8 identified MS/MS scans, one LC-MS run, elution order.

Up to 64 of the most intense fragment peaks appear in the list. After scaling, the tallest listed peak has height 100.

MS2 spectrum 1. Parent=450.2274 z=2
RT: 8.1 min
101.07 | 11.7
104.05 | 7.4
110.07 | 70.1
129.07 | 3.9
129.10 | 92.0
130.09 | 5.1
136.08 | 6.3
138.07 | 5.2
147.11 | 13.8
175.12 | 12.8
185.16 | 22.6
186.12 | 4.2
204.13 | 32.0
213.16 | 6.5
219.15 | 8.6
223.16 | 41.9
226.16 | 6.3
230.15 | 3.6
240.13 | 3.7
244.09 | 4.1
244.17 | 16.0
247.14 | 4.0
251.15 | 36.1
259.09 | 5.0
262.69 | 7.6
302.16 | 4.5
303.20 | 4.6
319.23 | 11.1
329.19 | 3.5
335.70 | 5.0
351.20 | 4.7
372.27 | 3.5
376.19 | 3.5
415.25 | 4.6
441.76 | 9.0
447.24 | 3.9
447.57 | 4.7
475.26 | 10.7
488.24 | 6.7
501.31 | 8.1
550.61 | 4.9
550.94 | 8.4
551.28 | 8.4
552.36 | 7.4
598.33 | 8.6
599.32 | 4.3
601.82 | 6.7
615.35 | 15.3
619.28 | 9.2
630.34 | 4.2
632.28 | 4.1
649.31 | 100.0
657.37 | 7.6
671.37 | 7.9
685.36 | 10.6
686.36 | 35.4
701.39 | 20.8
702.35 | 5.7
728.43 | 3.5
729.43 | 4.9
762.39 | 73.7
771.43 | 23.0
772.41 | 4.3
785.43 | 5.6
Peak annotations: 175.12 (y1 +R) | 376.19 (y3 +NS) | 475.26 (y4 +V) | 649.31 (y5 +C[+71.0371]) | 762.39 (y6 +L) | 251.15 (b2 +HL) | 632.28 (y5-NH3) | 223.16 (a2) | 110.07 (Imm-H)
Candidate: HLC[+71.0371]VNSR
Estimated confidence: 0.90
Taxon: Cellulophaga lytica
Likely also present: TKEEMINEKPK, 3+, precursor 449.57. Ions: 147.11 (y1) | 230.15 (b2) | 244.17 (y2) | 488.24 (b4) | 501.31 (y4) | 615.35 (y5) | 619.28 (b5) | 728.43 (y6)

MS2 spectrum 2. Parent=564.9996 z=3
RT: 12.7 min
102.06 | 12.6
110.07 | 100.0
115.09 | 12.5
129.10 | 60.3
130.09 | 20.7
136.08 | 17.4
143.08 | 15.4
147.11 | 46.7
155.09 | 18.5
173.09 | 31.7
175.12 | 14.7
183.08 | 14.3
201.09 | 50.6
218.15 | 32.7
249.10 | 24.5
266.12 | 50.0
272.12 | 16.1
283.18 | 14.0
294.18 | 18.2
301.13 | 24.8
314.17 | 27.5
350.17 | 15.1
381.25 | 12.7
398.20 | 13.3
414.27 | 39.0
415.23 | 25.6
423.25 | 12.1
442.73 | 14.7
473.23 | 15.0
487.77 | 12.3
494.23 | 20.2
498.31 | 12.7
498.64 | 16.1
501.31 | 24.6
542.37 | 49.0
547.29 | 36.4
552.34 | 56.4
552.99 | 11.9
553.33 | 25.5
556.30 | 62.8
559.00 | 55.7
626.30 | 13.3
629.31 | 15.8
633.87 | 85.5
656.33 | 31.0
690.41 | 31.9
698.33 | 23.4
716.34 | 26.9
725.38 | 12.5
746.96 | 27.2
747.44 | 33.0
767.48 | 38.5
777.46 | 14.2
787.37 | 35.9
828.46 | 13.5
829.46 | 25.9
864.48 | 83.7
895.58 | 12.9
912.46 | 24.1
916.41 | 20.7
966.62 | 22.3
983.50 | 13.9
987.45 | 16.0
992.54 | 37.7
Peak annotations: 147.11 (y1 +K) | 542.37 (y5) | 767.48 (y7 +PQ) | 895.58 (y8 +K) | 966.62 (y9 +A) | 552.34 (y10(2+) +H) | 633.87 (y11(2+) +Y) | 690.41 (y12(2+) +I) | 746.96 (y13(2+) +L) | 498.31 (y13(3+)) | 201.09 (b2 +EA) | 314.17 (b3 +L) | 129.10 (y1-H2O) | 130.09 (y1-NH3) | 183.08 (b2-H2O) | 102.06 (a1) | 173.09 (a2) | 559.00 (precursor-H2O(3+)) | 283.18 (PGK internal) | 110.07 (Imm-H) | 136.08 (Imm-Y) | 498.64 (y13(3+) isotope)
Candidate: EALIYHAKPQPGKIK
Estimated confidence: 0.99
Calculated mass: 1691.9723 Da; Cleavages seen: 9 of 14; Taxon: Cellulophaga lytica; Order taken from the database: E1-A2, P9-Q10, P11-I14
Likely also present: HQSYISPVAK, 2+, precursor 565.30. Ions: 218.15 (y2) | 266.12 (b2) | 414.27 (y4) | 501.31 (y5) | 716.34 (b6) | 864.48 (y8) | 912.46 (b8) | 992.54 (y9)

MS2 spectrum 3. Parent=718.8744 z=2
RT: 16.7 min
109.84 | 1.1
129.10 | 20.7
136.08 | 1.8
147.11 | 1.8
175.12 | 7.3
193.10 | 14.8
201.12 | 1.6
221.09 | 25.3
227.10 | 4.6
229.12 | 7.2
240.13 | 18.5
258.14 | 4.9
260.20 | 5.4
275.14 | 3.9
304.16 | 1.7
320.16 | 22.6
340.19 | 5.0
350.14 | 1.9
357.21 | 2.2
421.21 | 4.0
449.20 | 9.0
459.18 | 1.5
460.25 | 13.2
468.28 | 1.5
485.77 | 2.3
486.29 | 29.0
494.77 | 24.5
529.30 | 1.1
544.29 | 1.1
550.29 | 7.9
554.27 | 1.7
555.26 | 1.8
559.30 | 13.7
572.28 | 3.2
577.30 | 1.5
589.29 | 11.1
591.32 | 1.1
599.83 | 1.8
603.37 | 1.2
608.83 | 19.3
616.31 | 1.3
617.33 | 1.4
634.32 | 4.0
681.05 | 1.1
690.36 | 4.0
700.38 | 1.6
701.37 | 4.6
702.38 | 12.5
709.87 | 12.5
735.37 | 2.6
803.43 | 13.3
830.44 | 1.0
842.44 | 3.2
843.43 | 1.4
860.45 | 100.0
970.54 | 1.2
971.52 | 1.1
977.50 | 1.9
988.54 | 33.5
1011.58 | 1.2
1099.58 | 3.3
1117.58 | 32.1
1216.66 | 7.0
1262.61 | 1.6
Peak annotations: 175.12 (y1 +R) | 304.16 (y2 +E) | 460.25 (y4 +GV) | 589.29 (y5 +E) | 702.38 (y6 +I) | 803.43 (y7 +T) | 860.45 (y8 +G) | 988.54 (y9 +K) | 494.77 (y9(2+)) | 1117.58 (y10 +E) | 559.30 (y10(2+)) | 1216.66 (y11 +V) | 608.83 (y11(2+)) | 690.36 (y12(2+) +Y) | 221.09 (b2 +GY) | 320.16 (b3 +V) | 449.20 (b4 +E) | 577.30 (b5 +K) | 634.32 (b6 +G) | 735.37 (b7 +T) | 842.44 (y8-H2O) | 843.43 (y8-NH3) | 970.54 (y9-H2O) | 971.52 (y9-NH3) | 485.77 (y9-H2O(2+)) | 1099.58 (y10-H2O) | 550.29 (y10-H2O(2+)) | 599.83 (y11-H2O(2+)) | 616.31 (b6-H2O) | 830.44 (b8-H2O) | 193.10 (a2) | 421.21 (a4) | 709.87 (precursor-H2O(2+)) | 201.12 (VE-CO internal) | 229.12 (VE internal) | 240.13 (EK-H2O internal) | 258.14 (EK internal) | 357.21 (VEK internal) | 136.08 (Imm-Y)
Candidate: GYVEKGTIEGVER
Estimated confidence: 0.99
Calculated mass: 1435.7307 Da; Cleavages seen: 11 of 12; Taxon: Cellulophaga lytica; Order taken from the database: G10-V11

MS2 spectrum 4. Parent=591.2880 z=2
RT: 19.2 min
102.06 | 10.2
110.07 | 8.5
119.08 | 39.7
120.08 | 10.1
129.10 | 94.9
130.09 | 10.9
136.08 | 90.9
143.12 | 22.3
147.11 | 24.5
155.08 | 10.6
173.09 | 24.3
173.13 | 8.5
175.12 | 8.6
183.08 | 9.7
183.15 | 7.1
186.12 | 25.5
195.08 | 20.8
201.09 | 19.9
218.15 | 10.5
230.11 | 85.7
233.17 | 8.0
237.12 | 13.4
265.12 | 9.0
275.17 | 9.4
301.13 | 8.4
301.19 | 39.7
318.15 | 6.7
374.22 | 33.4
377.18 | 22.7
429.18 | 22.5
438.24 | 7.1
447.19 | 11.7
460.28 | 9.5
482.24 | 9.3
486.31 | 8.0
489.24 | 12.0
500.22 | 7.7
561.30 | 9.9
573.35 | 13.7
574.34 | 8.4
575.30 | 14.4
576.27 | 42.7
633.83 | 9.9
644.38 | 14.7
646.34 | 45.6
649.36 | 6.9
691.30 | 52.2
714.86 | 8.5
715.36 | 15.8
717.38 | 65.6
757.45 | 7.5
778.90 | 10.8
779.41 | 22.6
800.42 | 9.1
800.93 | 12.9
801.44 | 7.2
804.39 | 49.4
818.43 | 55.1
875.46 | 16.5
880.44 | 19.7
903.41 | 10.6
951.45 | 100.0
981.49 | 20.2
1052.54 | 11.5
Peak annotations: 147.11 (y1 +K) | 218.15 (y2 +A) | 460.28 (y4 +EL) | 575.30 (y5 +D) | 646.34 (y6 +A) | 717.38 (y7 +A) | 818.43 (y8 +T) | 981.49 (y9 +Y) | 201.09 (b2 +EA) | 129.10 (y1-H2O) | 130.09 (y1-NH3) | 800.42 (y8-H2O) | 482.24 (y9-H2O(2+)) | 183.08 (b2-H2O) | 447.19 (b4-H2O) | 102.06 (a1) | 173.09 (a2) | 136.08 (Imm-Y)
Candidate: EAYTAADELAK
Estimated confidence: 0.99
Calculated mass: 1180.5612 Da; Cleavages seen: 8 of 10; Taxon: Cellulophaga lytica; Order taken from the database: E1-A2, E8-L9

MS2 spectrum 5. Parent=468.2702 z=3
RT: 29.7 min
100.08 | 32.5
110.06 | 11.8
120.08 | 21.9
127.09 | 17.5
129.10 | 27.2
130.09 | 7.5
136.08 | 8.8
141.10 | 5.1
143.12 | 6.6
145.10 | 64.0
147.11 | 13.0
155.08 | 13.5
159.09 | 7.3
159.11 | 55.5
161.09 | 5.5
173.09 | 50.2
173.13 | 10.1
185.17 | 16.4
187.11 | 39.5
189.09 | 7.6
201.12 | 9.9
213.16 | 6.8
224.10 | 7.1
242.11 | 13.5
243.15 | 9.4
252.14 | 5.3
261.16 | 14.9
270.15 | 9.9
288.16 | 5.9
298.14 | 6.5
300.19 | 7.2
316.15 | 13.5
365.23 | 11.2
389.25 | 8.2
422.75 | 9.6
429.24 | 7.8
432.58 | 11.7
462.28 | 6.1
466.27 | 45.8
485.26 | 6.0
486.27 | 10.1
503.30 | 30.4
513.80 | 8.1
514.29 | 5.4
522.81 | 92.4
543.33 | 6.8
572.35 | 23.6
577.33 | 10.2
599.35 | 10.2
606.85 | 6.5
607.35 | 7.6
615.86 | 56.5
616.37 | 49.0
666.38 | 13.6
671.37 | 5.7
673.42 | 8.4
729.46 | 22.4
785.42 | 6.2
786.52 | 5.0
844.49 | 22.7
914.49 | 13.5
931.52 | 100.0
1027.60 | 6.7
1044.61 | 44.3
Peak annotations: 147.11 (y1 +K) | 261.16 (y2 +N) | 389.25 (y3 +K) | 503.30 (y4 +N) | 729.46 (y6 +LL) | 365.23 (y6(2+)) | 844.49 (y7 +D) | 422.75 (y7(2+)) | 931.52 (y8 +S) | 466.27 (y8(2+)) | 1044.61 (y9 +I) | 522.81 (y9(2+)) | 572.35 (y10(2+) +V) | 615.86 (y11(2+) +S) | 666.38 (y12(2+) +T) | 173.09 (b2 +AT) | 129.10 (y1-H2O) | 130.09 (y1-NH3) | 243.15 (y2-H2O) | 486.27 (y4-NH3) | 599.35 (y5-NH3) | 914.49 (y8-NH3) | 513.80 (y9-H2O(2+)) | 514.29 (y9-NH3(2+)) | 606.85 (y11-H2O(2+)) | 607.35 (y11-NH3(2+)) | 155.08 (b2-H2O) | 242.11 (b3-H2O) | 145.10 (a2) | 159.11 (SV-CO internal) | 161.09 (TS-CO internal) | 173.13 (IS-CO internal) | 185.17 (VI-CO internal) | 187.11 (SV internal) | 189.09 (TS internal) | 201.12 (IS internal) | 213.16 (VI internal) | 270.15 (TSV-H2O internal) | 288.16 (TSV internal) | 298.14 (ISD-H2O internal) | 300.19 (SVI internal) | 316.15 (ISD internal) | 429.24 (ISDL internal)
Candidate: ATSVISDLLNKNK
Estimated confidence: 0.99
Calculated mass: 1401.7827 Da; Cleavages seen: 11 of 12; Taxon: Cellulophaga lytica; Order taken from the database: none

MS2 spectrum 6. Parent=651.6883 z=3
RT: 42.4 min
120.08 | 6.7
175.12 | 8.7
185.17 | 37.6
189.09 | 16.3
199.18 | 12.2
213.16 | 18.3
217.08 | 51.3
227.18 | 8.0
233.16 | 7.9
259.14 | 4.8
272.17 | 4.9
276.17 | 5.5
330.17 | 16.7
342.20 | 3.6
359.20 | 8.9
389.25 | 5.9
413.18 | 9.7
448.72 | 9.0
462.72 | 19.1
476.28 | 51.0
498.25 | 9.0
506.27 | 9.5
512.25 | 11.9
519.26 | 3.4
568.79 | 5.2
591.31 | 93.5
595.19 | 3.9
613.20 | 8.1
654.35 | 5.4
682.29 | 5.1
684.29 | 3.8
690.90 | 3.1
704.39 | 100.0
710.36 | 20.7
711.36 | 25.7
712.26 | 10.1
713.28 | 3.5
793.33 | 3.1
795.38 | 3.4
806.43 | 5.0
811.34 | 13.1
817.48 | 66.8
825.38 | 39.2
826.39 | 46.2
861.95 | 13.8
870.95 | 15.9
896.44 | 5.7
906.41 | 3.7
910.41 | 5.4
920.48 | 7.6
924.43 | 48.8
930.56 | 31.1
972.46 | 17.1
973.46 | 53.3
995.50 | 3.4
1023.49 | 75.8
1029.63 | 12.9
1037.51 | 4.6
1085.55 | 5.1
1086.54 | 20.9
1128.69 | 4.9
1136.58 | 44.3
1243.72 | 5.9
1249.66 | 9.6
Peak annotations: 175.12 (y1 +R) | 276.17 (y2 +T) | 389.25 (y3 +I) | 476.28 (y4 +S) | 591.31 (y5 +D) | 704.39 (y6 +L) | 817.48 (y7 +L) | 930.56 (y8 +I) | 1029.63 (y9 +V) | 1128.69 (y10 +V) | 1243.72 (y11 +D) | 690.90 (y12(2+) +H) | 806.43 (y14(2+) +C[+71.0371]G) | 870.95 (y15(2+) +E) | 920.48 (y16(2+) +V) | 213.16 (b2 +LV) | 342.20 (b3 +E) | 413.18 (b7(2+)) | 924.43 (b8 +V) | 462.72 (b8(2+)) | 1023.49 (b9 +V) | 512.25 (b9(2+)) | 1136.58 (b10 +I) | 568.79 (b10(2+)) | 1249.66 (b11 +L) | 259.14 (y2-NH3) | 861.95 (y15-H2O(2+)) | 906.41 (b8-H2O) | 185.17 (a2) | 896.44 (a8) | 995.50 (a9) | 199.18 (IL-CO internal) | 227.18 (IL internal)
Candidate: LVEC[+71.0371]GHDVVILLDSITR
Estimated confidence: 0.90
Taxon: Cellulophaga lytica
Likely also present: SELFDGFFSPR, 2+, precursor 651.31. Ions: 217.08 (b2) | 272.17 (y2) | 330.17 (b3) | 359.20 (y3) | 506.27 (y4) | 710.36 (y6) | 972.46 (y8)

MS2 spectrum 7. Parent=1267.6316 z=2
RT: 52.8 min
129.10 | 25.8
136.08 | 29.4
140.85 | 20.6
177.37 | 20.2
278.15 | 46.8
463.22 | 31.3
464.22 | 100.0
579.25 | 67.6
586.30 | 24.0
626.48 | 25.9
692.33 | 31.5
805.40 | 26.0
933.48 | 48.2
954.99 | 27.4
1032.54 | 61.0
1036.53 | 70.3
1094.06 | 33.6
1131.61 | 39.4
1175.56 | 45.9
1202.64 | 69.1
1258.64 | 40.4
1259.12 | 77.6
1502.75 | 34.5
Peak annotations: 278.15 (y2 +MK) | 464.22 (y4 +GE) | 579.25 (y5 +D) | 692.33 (y6 +I) | 933.48 (y8 +QL) | 1032.54 (y9 +V) | 1131.61 (y10 +V) | 1202.64 (y11 +A) | 954.99 (y17(2+)) | 1036.53 (y18(2+) +Y) | 1175.56 (y20(2+) +YD) | 463.22 (b4) | 129.10 (y1-H2O) | 1258.64 (precursor-H2O(2+)) | 1259.12 (precursor-NH3(2+)) | 136.08 (Imm-Y)
Candidate: LAYDYNTDTFKAVVQLIDGEMK
Estimated confidence: 0.99
Calculated mass: 2533.2410 Da; Cleavages seen: 11 of 21; Taxon: Cellulophaga lytica; Order taken from the database: L1-A2, Y3-D4, N6-K11, Q15-L16, G19-E20, M21-K22

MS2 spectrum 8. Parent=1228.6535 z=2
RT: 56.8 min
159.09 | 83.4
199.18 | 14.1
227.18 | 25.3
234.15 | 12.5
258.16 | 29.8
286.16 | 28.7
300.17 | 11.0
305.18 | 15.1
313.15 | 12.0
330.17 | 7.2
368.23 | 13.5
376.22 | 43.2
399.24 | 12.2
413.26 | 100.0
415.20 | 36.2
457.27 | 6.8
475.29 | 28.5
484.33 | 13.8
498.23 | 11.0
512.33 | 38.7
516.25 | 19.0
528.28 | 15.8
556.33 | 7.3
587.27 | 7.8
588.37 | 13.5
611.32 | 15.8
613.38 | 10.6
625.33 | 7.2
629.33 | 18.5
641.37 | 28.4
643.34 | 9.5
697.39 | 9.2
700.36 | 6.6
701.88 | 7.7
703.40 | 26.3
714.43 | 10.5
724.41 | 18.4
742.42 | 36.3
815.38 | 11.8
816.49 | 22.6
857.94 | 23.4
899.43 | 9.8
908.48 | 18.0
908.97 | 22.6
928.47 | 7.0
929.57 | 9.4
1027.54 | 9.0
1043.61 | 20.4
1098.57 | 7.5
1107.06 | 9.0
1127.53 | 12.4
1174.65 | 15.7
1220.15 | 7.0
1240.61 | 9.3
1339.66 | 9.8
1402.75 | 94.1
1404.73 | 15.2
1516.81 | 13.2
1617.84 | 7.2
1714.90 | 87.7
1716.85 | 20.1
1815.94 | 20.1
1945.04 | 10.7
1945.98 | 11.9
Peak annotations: 234.15 (y2 +SK) | 305.18 (y3 +A) | 376.22 (y4 +A) | 475.29 (y5 +V) | 588.37 (y6 +I) | 703.40 (y7 +D) | 816.49 (y8 +I) | 929.57 (y9 +I) | 1043.61 (y10 +N) | 1174.65 (y11 +M) | 1402.75 (y13 +PM) | 701.88 (y13(2+)) | 1516.81 (y14 +N) | 1617.84 (y15 +T) | 1714.90 (y16 +P) | 857.94 (y16(2+)) | 1815.94 (y17 +T) | 908.48 (y17(2+)) | 227.18 (b2 +LI) | 413.26 (b3 +W) | 512.33 (b4 +V) | 641.37 (b5 +E) | 742.42 (b6 +T) | 1107.06 (y20-NH3(2+)) | 724.41 (b6-H2O) | 199.18 (a2) | 484.33 (a4) | 1220.15 (precursor-NH3(2+)) | 258.16 (WV-CO internal) | 286.16 (WV internal) | 300.17 (IW internal) | 313.15 (PTN internal) | 330.17 (VET internal) | 399.24 (IWV internal) | 415.20 (WVE internal) | 516.25 (WVET internal) | 587.27 (PMMNI internal) | 159.09 (Imm-W)
Candidate: LIWVETPTNPMMNIIDIVAASK
Estimated confidence: 0.99
Calculated mass: 2455.2855 Da; Cleavages seen: 18 of 21; Taxon: Cellulophaga lytica; Order taken from the database: P10-M11, S21-K22

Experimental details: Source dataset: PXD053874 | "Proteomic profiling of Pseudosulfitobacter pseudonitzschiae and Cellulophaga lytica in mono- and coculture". Species listed for the study: Cellulophaga lytica and Pseudosulfitobacter pseudonitzschiae. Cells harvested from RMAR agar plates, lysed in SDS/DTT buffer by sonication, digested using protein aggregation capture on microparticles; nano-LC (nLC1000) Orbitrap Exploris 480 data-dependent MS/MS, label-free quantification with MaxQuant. Conditions of this sample: material: cells from agar colonies; medium: RMAR agar (1.2% agar). Proteolytic enzyme: trypsin. Precursors were fragmented using HCD; instrument: Orbitrap Exploris 480.